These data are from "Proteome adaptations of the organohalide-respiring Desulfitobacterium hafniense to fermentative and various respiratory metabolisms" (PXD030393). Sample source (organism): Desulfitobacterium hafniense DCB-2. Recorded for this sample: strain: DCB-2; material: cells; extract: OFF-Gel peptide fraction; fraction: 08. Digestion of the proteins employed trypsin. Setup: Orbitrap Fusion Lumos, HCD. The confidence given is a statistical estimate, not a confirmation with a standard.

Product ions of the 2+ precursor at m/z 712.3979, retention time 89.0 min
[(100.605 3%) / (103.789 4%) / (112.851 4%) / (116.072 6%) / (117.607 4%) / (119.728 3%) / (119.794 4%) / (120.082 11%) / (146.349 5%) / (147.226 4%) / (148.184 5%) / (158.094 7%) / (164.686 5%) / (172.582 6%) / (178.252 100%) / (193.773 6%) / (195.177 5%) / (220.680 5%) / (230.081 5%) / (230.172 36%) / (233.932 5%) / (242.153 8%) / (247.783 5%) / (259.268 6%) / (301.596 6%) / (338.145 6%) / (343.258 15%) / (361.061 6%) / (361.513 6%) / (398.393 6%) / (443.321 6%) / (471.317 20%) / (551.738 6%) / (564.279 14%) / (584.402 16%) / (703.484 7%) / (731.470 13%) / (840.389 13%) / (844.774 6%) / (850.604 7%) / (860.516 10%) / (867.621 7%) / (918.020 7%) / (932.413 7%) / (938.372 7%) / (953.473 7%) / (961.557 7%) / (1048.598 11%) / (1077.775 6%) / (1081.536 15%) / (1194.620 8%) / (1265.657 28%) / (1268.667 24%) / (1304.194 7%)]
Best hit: [+229.1629]-LQIFETSSGGR
Reliability: 0.99
Formula: C59[13C]4H103N16[15N]O20
Monoisotopic mass: 1422.7670 Da
Precursor mass error: +10.0 ppm
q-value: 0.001
Source protein: Carbamoyltransferase (Dhaf_3636, B8FQW6)
Location: 589-599
Species: Desulfitobacterium hafniense
Neutral mass: 1422.781 Da
Labelled peaks: 120.082 (immonium F); 158.094 (y(1)-NH3); 230.172 (cleaved tag); 343.258 (b(1)); 443.321 (a(2)); 471.317 (b(2)); 564.279 (y(6)); 584.402 (b(3)); 731.470 (b(4)); 840.389 (y(8)); 860.516 (b(5)); 953.473 (y(9)); 961.557 (b(6)); 1048.598 (b(7)); 1081.536 (y(10))